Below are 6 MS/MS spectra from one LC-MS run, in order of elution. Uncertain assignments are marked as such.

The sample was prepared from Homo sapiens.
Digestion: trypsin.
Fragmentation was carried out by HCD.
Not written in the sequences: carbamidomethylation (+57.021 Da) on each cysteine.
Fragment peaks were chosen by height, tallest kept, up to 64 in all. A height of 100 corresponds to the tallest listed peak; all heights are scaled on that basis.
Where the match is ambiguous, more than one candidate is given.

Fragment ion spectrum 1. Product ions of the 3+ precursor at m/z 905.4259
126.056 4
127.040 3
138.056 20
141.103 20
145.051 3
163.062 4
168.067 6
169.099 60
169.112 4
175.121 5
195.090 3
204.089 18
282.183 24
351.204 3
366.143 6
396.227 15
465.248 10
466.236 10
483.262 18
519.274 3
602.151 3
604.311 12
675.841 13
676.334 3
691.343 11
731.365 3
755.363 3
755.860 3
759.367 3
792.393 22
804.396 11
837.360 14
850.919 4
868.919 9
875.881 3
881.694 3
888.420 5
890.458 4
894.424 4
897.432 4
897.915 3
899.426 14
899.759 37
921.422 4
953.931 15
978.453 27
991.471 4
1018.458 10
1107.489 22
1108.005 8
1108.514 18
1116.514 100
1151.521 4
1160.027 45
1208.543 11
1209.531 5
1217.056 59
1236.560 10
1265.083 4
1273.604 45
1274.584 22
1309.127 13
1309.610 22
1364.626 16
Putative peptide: PALNSPVERPSSDQEEGETSAQTER
Match probability: 99%
PTMs: none
Calculated monoisotopic mass: 2713.2427 Da
Bond coverage: 17 of 24
Organism: Homo sapiens
Precursor neutral mass: 2713.256 Da
Marked peaks:
ion	m/z
y1	175.121
y5	604.311
y6	691.343
y7	792.393
y8	921.422
y9	978.453
y10	1107.489
y11	1236.560
y12	1364.626
y16 2+	875.881
y17 2+	953.931
y18 2+	1018.458
y20 2+	1116.514
y21 2+	1160.027
y22 2+	1217.056
y23 2+	1273.604
y24 2+	1309.127
b2	169.099
b3	282.183
b4	396.227
b5	483.262
b13 2+	675.841
b15 2+	804.396
b16 2+	868.919
b17 2+	897.432
y20-NH3 2+	1108.005
y21-NH3 2+	1151.521
y22-NH3 2+	1208.543
y23-NH3 2+	1265.083
b5-H2O	465.248
b5-NH3	466.236
b14-NH3 2+	731.365
b17-H2O 2+	888.420
a2	141.103
prec-H2O 3+	899.426
prec-NH3 3+	899.759
y20-NH3 2+ M+1	1108.514

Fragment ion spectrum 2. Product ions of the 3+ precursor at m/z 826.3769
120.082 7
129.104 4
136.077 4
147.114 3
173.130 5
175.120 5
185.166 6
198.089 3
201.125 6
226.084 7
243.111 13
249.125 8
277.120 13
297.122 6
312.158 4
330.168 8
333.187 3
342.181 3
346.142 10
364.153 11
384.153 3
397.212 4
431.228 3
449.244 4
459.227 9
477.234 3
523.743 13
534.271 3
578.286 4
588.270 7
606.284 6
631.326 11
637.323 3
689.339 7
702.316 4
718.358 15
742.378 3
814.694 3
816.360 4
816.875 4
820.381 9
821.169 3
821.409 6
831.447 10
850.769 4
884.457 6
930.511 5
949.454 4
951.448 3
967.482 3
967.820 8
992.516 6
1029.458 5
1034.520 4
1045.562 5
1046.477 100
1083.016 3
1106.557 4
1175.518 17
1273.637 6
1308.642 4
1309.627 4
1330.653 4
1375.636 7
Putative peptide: QNASSSSQQNNGPMDVISPHSYK at M+1
Match probability: 40%
Other candidates: QNASSSSQQNN(+0.98)GPMDVISPHSYK 30%; QNASSSSQQN(+0.98)NGPMDVISPHSYK 5%; something unlisted 25%
Precursor neutral mass: 2476.109 Da (M+1 peak)
Marked peaks (first sequence):
ion	m/z
y1	147.114
y3	397.212
y4	534.271
y5	631.326
y6	718.358
y7	831.447
y8	930.511
y11	1273.637
y11 2+	637.323
y12	1330.653
y17 2+	951.448
b2	243.111
y1-H2O	129.104
b2-NH3	226.084
b3-NH3	297.122
b4-NH3	384.153
prec-NH3 3+	820.381
immonium Y	136.077

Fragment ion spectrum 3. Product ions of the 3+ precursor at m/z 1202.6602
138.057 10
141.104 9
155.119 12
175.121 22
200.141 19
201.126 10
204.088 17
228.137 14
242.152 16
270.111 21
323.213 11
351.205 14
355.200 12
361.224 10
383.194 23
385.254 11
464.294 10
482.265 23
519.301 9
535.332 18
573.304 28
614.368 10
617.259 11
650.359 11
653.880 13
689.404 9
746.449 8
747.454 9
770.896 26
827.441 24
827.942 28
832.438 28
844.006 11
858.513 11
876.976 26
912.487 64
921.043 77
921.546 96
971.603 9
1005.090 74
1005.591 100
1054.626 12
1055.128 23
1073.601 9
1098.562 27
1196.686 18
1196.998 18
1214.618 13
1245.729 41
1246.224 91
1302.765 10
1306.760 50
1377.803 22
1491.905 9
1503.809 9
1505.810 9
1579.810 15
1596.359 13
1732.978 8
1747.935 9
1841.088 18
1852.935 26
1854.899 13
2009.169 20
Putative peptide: LWDSDILCLPGDIVPAPGPVLAPTHLQTELVLR
Match probability: 90%
PTMs: only the fixed ones
Calculated monoisotopic mass: 3604.9327 Da
Bond coverage: 11 of 32
Organism: Homo sapiens
Precursor neutral mass: 3604.959 Da
Marked peaks:
ion	m/z
y1	175.121
y7	858.513
y8	971.603
y11	1306.760
y11 2+	653.880
y12	1377.803
y12 2+	689.404
y15 2+	844.006
y17	1841.088
y17 2+	921.043
y19	2009.169
y19 2+	1005.090
y20 2+	1054.626
y24 2+	1245.729
b5	617.259
b14-H2O	1579.810
prec-NH3 3+	1196.998
internal-PGD	270.111
internal-PGPV	351.205
internal-LPGD	383.194
internal-PGPVL	464.294
internal-PGDIV	482.265
internal-PAPGPV	519.301
internal-PGPVLA	535.332
y17 2+ M+1	921.546
y19 2+ M+1	1005.591
y20 2+ M+1	1055.128
y24 2+ M+1	1246.224

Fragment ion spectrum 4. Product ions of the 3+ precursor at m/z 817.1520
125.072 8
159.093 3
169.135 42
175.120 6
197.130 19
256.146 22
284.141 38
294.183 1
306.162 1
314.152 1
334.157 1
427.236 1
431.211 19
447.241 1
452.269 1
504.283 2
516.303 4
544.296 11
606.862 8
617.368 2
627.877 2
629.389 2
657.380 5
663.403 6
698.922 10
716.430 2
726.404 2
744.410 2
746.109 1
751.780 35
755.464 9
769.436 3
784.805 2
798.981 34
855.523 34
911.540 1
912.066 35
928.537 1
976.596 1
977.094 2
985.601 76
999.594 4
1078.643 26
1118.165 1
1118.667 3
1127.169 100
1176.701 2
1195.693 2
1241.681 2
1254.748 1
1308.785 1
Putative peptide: PVPWFLLSLALGRSPVVLSLER
Match probability: 99%
PTMs: none
Calculated monoisotopic mass: 2448.4257 Da
Bond coverage: 16 of 21
Organism: Homo sapiens
Precursor neutral mass: 2448.434 Da
Marked peaks:
ion	m/z
y1	175.120
y4	504.283
y5	617.368
y6	716.430
y9	999.594
y11 2+	606.862
y12 2+	663.403
y13 2+	698.922
y14 2+	755.464
y15 2+	798.981
y16 2+	855.523
y17 2+	912.066
y18 2+	985.601
y19 2+	1078.643
y20 2+	1127.169
y20 3+	751.780
y21 2+	1176.701
y21 3+	784.805
b2	197.130
b3	294.183
y11-NH3	1195.693
y12-NH3	1308.785
y18-H2O 2+	976.596
y18-NH3 2+	977.094
y20-H2O 2+	1118.165
a2	169.135
internal-PW-CO	256.146
internal-PW	284.141
internal-WF-CO	306.162
internal-WF	334.157
internal-PWF	431.211
internal-WFL	447.241
internal-PWFL	544.296
internal-PWFLL	657.380
internal-PWFLLS	744.410
immonium W	159.093
y20-H2O 2+ M+1	1118.667

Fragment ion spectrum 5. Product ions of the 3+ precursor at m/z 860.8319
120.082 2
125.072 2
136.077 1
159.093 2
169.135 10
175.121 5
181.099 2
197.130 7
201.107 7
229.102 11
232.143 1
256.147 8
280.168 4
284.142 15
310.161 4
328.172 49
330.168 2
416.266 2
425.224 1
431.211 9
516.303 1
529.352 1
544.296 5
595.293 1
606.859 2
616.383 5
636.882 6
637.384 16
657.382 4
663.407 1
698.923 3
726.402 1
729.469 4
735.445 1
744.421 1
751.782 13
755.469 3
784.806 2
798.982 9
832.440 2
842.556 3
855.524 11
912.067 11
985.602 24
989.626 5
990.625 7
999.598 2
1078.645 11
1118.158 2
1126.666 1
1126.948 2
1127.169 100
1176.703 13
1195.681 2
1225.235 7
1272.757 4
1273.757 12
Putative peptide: MPVPWFLLSLALGRSPVVLSLER
Match probability: 99%
PTMs: none
Calculated monoisotopic mass: 2579.4662 Da
Bond coverage: 14 of 22
Organism: Homo sapiens
Precursor neutral mass: 2579.474 Da
Marked peaks:
ion	m/z
y1	175.121
y9	999.598
y11 2+	606.859
y12 2+	663.407
y13 2+	698.923
y14 2+	755.469
y15 2+	798.982
y16 2+	855.524
y17 2+	912.067
y18 2+	985.602
y19 2+	1078.645
y20 2+	1127.169
y20 3+	751.782
y21 2+	1176.703
y21 3+	784.806
y22 2+	1225.235
b2	229.102
b3	328.172
b4	425.224
y11-NH3	1195.681
y20-H2O 2+	1118.158
b3-H2O	310.161
a2	201.107
internal-PV-CO	169.135
internal-PV	197.130
internal-PW-CO	256.147
internal-PW	284.142
internal-SLE	330.168
internal-PWF	431.211
internal-PWFL	544.296
internal-PWFLL	657.382
immonium F	120.082
immonium W	159.093

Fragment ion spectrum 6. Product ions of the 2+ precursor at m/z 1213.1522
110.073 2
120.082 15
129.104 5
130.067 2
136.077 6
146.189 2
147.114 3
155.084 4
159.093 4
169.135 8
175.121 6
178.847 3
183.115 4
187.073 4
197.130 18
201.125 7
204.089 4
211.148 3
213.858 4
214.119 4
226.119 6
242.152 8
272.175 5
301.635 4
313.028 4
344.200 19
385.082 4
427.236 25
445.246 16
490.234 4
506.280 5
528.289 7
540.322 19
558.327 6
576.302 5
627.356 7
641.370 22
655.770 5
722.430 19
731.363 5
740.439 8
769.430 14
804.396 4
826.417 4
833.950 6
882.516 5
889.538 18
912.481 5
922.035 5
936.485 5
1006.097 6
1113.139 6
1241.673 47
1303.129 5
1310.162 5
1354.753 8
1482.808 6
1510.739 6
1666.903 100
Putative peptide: TVPVFTLPSQLPDFLGALQQPR at M+1
Match probability: 90%
PTMs: none
Calculated monoisotopic mass: 2423.3213 Da
Bond coverage: 11 of 21
Organism: Homo sapiens
Precursor neutral mass: 2424.290 Da (M+1 peak)
Marked peaks:
ion	m/z
y1	175.121
y2	272.175
y4	528.289
y5	641.370
y7	769.430
y8	882.516
y11	1241.673
y12	1354.753
y13	1482.808
y15	1666.903
y15 2+	833.950
b2	201.125
b2-H2O	183.115
b6-H2O	627.356
b7-H2O	740.439
internal-VP-CO	169.135
internal-VP	197.130
internal-QP	226.119
internal-QL	242.152
internal-PVF	344.200
internal-PVFT	445.246
internal-PVFTL	558.327
immonium F	120.082